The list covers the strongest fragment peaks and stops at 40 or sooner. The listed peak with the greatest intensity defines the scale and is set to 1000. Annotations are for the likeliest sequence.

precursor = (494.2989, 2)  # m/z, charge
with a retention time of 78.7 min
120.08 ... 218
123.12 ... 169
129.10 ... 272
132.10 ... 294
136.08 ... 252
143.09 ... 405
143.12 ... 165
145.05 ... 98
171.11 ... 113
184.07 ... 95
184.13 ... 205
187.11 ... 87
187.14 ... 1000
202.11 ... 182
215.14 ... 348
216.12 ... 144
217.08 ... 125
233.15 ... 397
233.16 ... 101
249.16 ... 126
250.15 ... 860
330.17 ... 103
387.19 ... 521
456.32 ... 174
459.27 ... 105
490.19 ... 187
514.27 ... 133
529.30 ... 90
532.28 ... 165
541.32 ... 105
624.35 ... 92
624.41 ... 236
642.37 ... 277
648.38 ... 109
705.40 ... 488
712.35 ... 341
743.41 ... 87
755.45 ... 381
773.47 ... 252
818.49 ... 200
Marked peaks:
- y1, 132.10
- y2, 233.15
- y5, 532.28
- b2, 215.14
- b4, 456.32
- b6, 624.41
- b7, 755.45
- y5-H2O, 514.27
- a2, 187.14
Best hit: TLKIPAMTI [high, 99%]
Chemical formula: C45H82N10O12S
Explained intensity: 32%
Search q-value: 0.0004
Source protein: 60 kDa heat shock protein, mitochondrial (HSPD1, P10809)
Position in protein: 471-479
Organism: Homo sapiens

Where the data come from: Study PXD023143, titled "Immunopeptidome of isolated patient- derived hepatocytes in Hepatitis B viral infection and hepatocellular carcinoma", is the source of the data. Organism(s): Homo sapiens. The sample: extract: HLA-I bound peptides (immunoprecipitation). No protease digestion was performed before the peptides were measured. Fragmentation: HCD; instrument: Orbitrap Fusion Lumos.